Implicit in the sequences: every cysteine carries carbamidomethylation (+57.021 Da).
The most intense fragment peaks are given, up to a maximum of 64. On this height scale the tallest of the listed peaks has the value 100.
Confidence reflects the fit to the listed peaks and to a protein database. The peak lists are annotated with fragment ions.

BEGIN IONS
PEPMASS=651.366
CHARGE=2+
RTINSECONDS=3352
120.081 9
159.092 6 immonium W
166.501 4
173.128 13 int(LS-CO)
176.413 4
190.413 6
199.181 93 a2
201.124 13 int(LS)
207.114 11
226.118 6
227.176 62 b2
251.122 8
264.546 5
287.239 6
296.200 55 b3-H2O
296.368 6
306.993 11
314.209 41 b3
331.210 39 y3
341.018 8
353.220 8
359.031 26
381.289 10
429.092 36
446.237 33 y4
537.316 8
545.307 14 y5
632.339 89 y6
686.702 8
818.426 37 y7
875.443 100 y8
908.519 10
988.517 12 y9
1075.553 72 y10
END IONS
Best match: LLSLGWSVDVGR
Confidence in the match: 99%
Modified residues: none
Formula: C59H96N16O17
Calculated monoisotopic mass: 1300.7139 Da
Share of listed intensity explained: 78%
Source protein: Ral GTPase-activating protein subunit beta (RALGAPB, Q86X10)
Order not shown by the fragments: V10-R12

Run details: The material is from Homo sapiens. Fragmented by HCD.